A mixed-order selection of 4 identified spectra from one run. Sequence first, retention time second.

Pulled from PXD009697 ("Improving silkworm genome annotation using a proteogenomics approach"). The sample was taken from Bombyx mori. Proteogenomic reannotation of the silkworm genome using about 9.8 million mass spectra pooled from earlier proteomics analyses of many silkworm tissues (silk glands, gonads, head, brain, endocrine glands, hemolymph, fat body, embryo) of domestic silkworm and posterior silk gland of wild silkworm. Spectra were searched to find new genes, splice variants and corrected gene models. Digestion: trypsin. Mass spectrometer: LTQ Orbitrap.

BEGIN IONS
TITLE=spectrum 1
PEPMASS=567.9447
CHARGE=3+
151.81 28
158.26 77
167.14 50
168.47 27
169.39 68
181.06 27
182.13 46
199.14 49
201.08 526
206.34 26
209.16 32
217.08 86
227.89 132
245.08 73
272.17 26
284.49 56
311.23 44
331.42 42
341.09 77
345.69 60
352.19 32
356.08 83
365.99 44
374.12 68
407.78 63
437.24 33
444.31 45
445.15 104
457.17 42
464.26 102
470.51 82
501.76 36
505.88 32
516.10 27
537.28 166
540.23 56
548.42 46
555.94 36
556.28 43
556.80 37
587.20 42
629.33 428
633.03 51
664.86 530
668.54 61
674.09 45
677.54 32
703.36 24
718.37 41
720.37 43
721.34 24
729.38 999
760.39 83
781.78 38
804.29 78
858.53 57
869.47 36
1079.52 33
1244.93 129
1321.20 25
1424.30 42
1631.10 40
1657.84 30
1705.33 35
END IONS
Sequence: N[+0.9840]Q[+0.9840]EAIAAEIGFFHPR
Reliability: confident, 99%
Fragment matches: 217.08 -> a2 | 245.08 -> b2 | 272.17 -> y2 | 352.19 -> y5++ | 374.12 -> b3 | 437.24 -> y7++ | 445.15 -> b4 | 501.76 -> y8++ | 537.28 -> y9++ | 540.23 -> b5-H2O | 629.33 -> y11++ | 664.86 -> y12++ | 703.36 -> y5 | 720.37 -> y13-H2O++ | 729.38 -> y13++ | 760.39 -> y6
Elution time: 44.9 minutes

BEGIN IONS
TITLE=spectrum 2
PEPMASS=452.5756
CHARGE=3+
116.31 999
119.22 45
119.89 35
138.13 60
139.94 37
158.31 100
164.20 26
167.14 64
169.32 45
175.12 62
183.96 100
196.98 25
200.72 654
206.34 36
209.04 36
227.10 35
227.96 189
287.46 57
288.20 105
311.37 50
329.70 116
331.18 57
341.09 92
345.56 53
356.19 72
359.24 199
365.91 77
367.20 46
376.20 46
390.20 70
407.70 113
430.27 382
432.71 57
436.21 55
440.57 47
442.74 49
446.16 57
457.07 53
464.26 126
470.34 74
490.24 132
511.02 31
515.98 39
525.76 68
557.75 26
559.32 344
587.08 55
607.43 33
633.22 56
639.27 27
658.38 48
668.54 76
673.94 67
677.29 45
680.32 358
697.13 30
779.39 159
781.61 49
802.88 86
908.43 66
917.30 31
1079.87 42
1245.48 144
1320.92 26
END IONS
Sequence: EDKVPEVEAALR
Reliability: confident, 99%
Fragment matches: 175.12 -> y1 | 288.20 -> y2 | 329.70 -> y6++ | 359.24 -> y3 | 390.20 -> b7-H2O++ | 430.27 -> y4 | 442.74 -> y8++ | 490.24 -> b9-H2O++ | 525.76 -> b10-H2O++ | 559.32 -> y5 | 658.38 -> y6 | 680.32 -> b6-H2O | 779.39 -> b7-H2O | 908.43 -> b8-H2O
Elution time: 36.2 minutes

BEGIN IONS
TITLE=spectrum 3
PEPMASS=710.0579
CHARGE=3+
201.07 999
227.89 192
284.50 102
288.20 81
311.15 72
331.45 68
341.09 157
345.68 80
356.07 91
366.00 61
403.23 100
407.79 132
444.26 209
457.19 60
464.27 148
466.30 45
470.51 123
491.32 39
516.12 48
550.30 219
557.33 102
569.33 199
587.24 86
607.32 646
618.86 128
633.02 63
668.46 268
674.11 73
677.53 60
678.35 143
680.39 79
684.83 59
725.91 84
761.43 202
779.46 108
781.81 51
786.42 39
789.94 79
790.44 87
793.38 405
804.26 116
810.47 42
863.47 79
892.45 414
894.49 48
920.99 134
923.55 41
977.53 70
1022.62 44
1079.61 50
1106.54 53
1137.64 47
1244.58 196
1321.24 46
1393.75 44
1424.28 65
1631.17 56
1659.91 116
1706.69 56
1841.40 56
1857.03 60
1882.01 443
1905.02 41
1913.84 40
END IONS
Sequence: IDLSKPGVIVN[+0.9840]VVN[+0.9840]AGFDLR
Reliability: confident, 99%
Fragment matches: 288.20 -> y2 | 403.23 -> y3 | 466.30 -> int PGVIV | 550.30 -> y4 | 557.33 -> b5 | 569.33 -> b11++ | 607.32 -> y5 | 618.86 -> b12++ | 678.35 -> y6 | 725.91 -> b14++ | 761.43 -> b15++ | 786.42 -> y15++ | 789.94 -> b16++ | 790.44 -> b16++ isotope | 793.38 -> y7 | 810.47 -> b8 | 863.47 -> b17++ | 892.45 -> y8 | 920.99 -> b18++ | 923.55 -> b9 | 977.53 -> b19++ | 1022.62 -> b10 | 1106.54 -> y10 | 1137.64 -> b11
Elution time: 51.6 minutes

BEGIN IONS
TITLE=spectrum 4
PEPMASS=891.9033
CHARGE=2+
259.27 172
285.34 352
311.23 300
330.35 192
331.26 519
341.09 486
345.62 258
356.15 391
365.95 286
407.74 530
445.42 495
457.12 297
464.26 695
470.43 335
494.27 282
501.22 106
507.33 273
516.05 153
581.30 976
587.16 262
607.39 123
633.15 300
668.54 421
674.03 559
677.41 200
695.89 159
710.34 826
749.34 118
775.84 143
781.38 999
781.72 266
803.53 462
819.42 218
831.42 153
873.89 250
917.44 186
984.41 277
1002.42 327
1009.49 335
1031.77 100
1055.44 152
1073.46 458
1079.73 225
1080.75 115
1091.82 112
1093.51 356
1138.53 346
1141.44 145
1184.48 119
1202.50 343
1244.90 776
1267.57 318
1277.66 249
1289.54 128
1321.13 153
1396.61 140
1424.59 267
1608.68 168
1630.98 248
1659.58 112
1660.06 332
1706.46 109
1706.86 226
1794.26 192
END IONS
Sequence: VDATQ[+0.9840]EQ[+0.9840]DLAESYGVR
Reliability: confident, 99%
Fragment matches: 494.27 -> y4 | 581.30 -> y5 | 710.34 -> y6 | 749.34 -> y13++ | 775.84 -> y14-H2O++ | 781.38 -> y7 | 984.41 -> b9-H2O | 1002.42 -> b9 | 1009.49 -> y9 | 1055.44 -> b10-H2O | 1073.46 -> b10 | 1138.53 -> y10 | 1184.48 -> b11-H2O | 1202.50 -> b11 | 1267.57 -> y11 | 1289.54 -> b12 | 1396.61 -> y12 | 1608.68 -> b15
Elution time: 38.4 minutes